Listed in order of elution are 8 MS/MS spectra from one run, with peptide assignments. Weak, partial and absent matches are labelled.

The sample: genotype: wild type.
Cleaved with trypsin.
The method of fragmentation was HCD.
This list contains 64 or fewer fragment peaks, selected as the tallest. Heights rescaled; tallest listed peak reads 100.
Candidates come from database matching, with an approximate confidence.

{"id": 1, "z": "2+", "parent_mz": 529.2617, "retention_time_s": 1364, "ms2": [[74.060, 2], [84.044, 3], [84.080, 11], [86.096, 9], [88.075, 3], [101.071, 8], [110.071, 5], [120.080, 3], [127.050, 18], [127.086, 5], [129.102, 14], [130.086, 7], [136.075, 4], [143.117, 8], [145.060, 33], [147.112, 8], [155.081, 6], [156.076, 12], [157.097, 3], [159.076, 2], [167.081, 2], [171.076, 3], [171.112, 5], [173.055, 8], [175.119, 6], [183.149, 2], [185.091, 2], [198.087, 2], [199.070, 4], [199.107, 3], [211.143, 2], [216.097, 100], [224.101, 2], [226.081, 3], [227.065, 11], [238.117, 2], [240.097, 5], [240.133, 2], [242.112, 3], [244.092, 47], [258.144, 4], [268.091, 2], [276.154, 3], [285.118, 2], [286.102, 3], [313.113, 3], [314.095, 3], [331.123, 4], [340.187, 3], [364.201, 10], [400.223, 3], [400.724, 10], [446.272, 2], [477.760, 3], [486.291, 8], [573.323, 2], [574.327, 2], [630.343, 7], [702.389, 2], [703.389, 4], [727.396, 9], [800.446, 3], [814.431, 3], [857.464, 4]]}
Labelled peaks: {"147.112": "y1", "276.154": "y2", "486.291": "y4", "573.323": "y5", "630.343": "y6", "727.396": "y7", "364.201": "y7^2+", "814.431": "y8", "173.055": "b1", "244.092": "b2", "331.123": "b3", "129.102": "y1-H2O", "130.086": "y1-NH3", "258.144": "y2-H2O", "226.081": "b2-H2O", "313.113": "b3-H2O", "145.060": "a1", "216.097": "a2", "127.086": "int. PG-CO", "155.081": "int. PG", "157.097": "int. SP-CO", "159.076": "int. AS", "167.081": "int. SP-H2O", "183.149": "int. PL-CO", "185.091": "int. SP", "211.143": "int. PL", "224.101": "int. SPG-H2O", "242.112": "int. SPG", "340.187": "int. PLE", "84.044": "immonium E-H2O", "84.080": "immonium K-NH3", "86.096": "immonium L/I"}
Potential peptides:
1. [+57.0215]-DASPGSPLEK (prob. 80%)
2. D[+57.0215]ASPGSPLEK (prob. 5%)

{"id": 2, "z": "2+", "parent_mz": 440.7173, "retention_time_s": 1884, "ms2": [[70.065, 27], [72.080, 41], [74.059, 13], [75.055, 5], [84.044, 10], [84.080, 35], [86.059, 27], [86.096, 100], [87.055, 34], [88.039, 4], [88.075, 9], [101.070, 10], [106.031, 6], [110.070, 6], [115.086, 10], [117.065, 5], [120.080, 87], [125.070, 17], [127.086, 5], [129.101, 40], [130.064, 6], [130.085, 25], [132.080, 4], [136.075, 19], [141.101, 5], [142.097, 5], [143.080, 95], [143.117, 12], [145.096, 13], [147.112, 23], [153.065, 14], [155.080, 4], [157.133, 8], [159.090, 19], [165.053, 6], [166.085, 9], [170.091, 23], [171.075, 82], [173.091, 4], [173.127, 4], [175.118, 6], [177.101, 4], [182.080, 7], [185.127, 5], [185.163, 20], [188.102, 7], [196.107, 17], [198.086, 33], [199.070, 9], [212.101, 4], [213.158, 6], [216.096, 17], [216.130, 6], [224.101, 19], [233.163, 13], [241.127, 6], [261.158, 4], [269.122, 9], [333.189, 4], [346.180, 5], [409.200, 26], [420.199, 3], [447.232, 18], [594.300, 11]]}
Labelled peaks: {"147.112": "y1", "333.189": "y2", "447.232": "y4", "594.300": "y5", "216.096": "b2", "129.101": "y1-H2O", "130.085": "y1-NH3", "198.086": "b2-H2O", "269.122": "b3-H2O", "87.055": "a1", "188.102": "a2", "74.059": "immonium T", "84.080": "immonium K-NH3", "120.080": "immonium F", "159.090": "immonium W"}
Potential peptides:
1. [+57.0215]-GTAFGGWK (prob. 70%)

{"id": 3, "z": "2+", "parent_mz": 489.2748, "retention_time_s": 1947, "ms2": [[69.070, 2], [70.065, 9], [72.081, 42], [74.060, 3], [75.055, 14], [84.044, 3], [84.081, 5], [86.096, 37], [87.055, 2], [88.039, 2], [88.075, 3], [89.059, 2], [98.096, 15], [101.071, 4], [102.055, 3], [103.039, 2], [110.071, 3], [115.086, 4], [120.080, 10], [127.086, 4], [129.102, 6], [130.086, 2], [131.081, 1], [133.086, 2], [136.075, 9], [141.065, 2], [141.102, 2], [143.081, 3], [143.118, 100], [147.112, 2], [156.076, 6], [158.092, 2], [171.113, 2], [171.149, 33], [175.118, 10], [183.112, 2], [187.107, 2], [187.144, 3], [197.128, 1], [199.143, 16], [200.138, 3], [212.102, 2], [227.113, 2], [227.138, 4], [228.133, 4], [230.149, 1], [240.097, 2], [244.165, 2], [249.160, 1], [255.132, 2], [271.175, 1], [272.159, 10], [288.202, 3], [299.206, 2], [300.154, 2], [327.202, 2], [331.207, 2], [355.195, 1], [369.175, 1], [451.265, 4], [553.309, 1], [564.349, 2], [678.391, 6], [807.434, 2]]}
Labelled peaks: {"175.118": "y1", "288.202": "y2", "451.265": "y3", "564.349": "y4", "678.391": "y5", "807.434": "y6", "171.113": "b1", "300.154": "b2", "158.092": "y1-NH3", "271.175": "y2-NH3", "143.118": "a1", "272.159": "a2", "200.138": "int. NI-CO", "228.133": "int. NI", "84.044": "immonium E-H2O", "86.096": "immonium L/I", "87.055": "immonium N", "102.055": "immonium E", "136.075": "immonium Y"}
Potential peptides:
1. [+57.0215]-IENIYLR (prob. 75%)

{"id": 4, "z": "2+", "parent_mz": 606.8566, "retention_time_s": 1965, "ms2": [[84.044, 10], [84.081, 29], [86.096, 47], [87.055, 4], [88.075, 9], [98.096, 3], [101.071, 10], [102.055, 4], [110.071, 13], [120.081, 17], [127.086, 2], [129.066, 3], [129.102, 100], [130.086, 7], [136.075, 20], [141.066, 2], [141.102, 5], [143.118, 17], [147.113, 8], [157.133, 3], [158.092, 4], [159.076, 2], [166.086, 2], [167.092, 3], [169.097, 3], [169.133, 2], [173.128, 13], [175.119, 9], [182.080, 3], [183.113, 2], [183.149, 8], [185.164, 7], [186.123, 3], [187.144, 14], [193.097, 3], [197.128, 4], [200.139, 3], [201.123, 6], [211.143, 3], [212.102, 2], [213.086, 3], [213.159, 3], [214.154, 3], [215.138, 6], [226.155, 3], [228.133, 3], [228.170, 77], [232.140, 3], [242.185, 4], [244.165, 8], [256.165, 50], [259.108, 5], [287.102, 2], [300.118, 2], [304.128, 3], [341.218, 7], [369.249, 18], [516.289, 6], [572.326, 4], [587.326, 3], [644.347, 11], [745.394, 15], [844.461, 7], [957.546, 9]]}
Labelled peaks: {"175.119": "y1", "232.140": "y2", "516.289": "y6", "587.326": "y7", "644.347": "y8", "745.394": "y9", "844.461": "y10", "957.546": "y11", "256.165": "b2", "369.249": "b3", "158.092": "y1-NH3", "129.102": "a1", "228.170": "a2", "101.071": "int. GA-CO", "129.066": "int. GA", "141.066": "int. TG-H2O", "159.076": "int. TG", "173.128": "int. VT-CO", "183.113": "int. VT-H2O", "185.164": "int. VL-CO", "201.123": "int. VT", "213.159": "int. VL", "228.133": "int. GGL", "86.096": "immonium L/I"}
Potential peptides:
1. [+57.0215]-VVLVTGAGGGLGR (prob. 70%)

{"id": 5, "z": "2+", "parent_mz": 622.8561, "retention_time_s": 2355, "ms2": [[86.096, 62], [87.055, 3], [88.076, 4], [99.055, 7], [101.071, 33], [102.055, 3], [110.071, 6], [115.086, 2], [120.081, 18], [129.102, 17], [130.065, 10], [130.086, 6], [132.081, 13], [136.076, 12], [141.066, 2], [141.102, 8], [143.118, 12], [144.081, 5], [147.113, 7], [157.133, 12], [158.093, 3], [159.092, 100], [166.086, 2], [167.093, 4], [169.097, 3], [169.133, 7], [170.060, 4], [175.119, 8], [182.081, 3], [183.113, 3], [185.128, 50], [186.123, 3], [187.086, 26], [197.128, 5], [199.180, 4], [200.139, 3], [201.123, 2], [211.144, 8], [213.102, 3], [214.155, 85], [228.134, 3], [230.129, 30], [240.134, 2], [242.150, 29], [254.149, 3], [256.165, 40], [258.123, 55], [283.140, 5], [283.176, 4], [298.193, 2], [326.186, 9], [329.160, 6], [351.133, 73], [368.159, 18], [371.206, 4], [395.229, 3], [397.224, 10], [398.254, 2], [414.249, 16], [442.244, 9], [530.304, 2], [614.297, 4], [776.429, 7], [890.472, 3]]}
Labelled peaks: {"147.113": "y1", "395.229": "y3", "776.429": "y7", "890.472": "y8", "242.150": "b2", "129.102": "y1-H2O", "130.086": "y1-NH3", "101.071": "a1", "214.155": "a2", "283.140": "int. NPA", "86.096": "immonium L/I", "87.055": "immonium N", "120.081": "immonium F"}
Potential peptides:
1. [+57.0215]-ALINPANVTFK (prob. 40%)

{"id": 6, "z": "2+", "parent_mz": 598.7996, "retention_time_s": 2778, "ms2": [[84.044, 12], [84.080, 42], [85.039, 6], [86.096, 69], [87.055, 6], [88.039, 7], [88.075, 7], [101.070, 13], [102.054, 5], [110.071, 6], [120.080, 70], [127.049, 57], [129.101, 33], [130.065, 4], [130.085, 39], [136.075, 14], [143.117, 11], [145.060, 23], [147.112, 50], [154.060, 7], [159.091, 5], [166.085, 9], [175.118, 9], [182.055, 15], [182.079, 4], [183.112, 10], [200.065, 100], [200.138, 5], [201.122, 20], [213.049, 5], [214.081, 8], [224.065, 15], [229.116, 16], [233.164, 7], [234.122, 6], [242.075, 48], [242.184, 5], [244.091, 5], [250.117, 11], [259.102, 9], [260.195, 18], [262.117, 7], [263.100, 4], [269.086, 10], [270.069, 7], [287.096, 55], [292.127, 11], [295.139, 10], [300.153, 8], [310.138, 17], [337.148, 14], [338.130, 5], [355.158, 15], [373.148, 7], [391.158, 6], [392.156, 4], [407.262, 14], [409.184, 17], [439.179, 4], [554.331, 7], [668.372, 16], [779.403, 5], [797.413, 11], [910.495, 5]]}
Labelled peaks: {"147.112": "y1", "260.195": "y2", "407.262": "y3", "554.331": "y4", "668.372": "y5", "797.413": "y6", "910.495": "y7", "287.096": "b2", "129.101": "y1-H2O", "130.085": "y1-NH3", "242.184": "y2-H2O", "779.403": "y6-H2O", "269.086": "b2-H2O", "270.069": "b2-NH3", "145.060": "a1", "259.102": "a2", "373.148": "int. ENF-H2O", "391.158": "int. ENF", "409.184": "int. NFF", "84.044": "immonium E-H2O", "84.080": "immonium K-NH3", "86.096": "immonium L/I", "87.055": "immonium N", "88.039": "immonium D", "102.054": "immonium E", "120.080": "immonium F"}
Potential peptides:
1. [+57.0215]-DNLENFFIK (prob. 65%)
2. D[+57.0215]NLENFFIK (prob. 5%)

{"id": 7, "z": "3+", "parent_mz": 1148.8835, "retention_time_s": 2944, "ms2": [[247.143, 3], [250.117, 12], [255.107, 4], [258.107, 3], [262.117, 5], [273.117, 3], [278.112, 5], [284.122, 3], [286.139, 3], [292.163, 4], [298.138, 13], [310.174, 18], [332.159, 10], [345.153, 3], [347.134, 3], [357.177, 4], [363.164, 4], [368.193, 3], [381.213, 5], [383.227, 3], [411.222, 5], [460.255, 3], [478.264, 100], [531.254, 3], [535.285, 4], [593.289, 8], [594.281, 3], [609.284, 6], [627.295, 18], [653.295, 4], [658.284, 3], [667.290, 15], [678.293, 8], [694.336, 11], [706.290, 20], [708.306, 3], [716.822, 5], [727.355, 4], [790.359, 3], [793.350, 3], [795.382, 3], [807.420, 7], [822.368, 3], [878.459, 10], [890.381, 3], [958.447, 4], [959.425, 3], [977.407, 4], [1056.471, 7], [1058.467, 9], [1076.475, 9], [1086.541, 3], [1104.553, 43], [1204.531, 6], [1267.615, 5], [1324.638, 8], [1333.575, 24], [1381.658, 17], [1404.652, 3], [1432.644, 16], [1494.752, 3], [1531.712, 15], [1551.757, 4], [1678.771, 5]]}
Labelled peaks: {"310.174": "y2", "381.213": "y3", "478.264": "y4", "593.289": "y5", "694.336": "y6", "807.420": "y7", "878.459": "y8", "1104.553": "y10", "1267.615": "y11", "1324.638": "y12", "1381.658": "y13", "1494.752": "y14", "1551.757": "y15", "278.112": "b2", "706.290": "b6", "890.381": "b8", "977.407": "b9", "1076.475": "b10", "1204.531": "b12", "1333.575": "b13", "667.290": "b13^2+", "1432.644": "b14", "716.822": "b14^2+", "1531.712": "b15", "1678.771": "b16", "292.163": "y2-H2O", "460.255": "y4-H2O", "1086.541": "y10-H2O", "347.134": "b3-H2O", "1058.467": "b10-H2O", "658.284": "b13-H2O^2+", "250.117": "a2", "678.293": "a6", "1404.652": "a14", "247.143": "int. VF", "255.107": "int. NTG-H2O", "258.107": "int. AGE", "262.117": "int. FN", "273.117": "int. NTG", "284.122": "int. DPA", "286.139": "int. GEV", "298.138": "int. PEA", "332.159": "int. PAY", "345.153": "int. FNT-H2O", "357.177": "int. VAGE", "363.164": "int. FNT", "411.222": "int. PEAL", "627.295": "int. PEALTD"}
Potential peptides:
1. [+57.0215]-GYSFGHPSSVAGEVVFNTGLGGYPEALTDPAYK (prob. 65%)

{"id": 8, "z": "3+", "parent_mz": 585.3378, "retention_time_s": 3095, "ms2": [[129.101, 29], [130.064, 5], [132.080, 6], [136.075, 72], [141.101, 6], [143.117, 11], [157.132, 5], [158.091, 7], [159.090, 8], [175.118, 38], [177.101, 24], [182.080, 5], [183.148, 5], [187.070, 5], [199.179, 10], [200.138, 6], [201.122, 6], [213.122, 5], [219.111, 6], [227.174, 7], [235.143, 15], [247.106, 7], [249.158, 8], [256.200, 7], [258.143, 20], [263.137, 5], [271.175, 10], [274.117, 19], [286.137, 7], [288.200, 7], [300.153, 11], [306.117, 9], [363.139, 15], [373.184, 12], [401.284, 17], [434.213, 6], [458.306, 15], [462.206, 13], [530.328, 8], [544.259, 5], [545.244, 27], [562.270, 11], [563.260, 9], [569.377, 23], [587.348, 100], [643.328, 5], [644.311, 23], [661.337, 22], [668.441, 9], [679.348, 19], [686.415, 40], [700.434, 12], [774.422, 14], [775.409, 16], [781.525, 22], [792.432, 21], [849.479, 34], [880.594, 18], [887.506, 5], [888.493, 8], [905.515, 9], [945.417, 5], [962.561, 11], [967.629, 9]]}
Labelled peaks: {"175.118": "y1", "288.200": "y2", "401.284": "y3", "530.328": "y4", "587.348": "y5", "686.415": "y6", "849.479": "y7", "962.561": "y8", "679.348": "b6", "792.432": "b7", "905.515": "b8", "158.091": "y1-NH3", "271.175": "y2-NH3", "306.117": "b2-NH3", "363.139": "b3-NH3", "462.206": "b4-NH3", "562.270": "b5-H2O", "563.260": "b5-NH3", "661.337": "b6-H2O", "774.422": "b7-H2O", "775.409": "b7-NH3", "887.506": "b8-H2O", "888.493": "b8-NH3", "187.070": "int. GE", "199.179": "int. IL-CO", "201.122": "int. VT", "227.174": "int. IL", "235.143": "int. YV-CO", "258.143": "int. GVT", "263.137": "int. YV", "286.137": "int. VGE", "300.153": "int. GEI", "136.075": "immonium Y"}
Potential peptides:
1. QH[+57.0215]GVTVILYVGEILR (prob. 55%)
2. [+57.0215]-QHGVTVILYVGEILR (prob. 15%)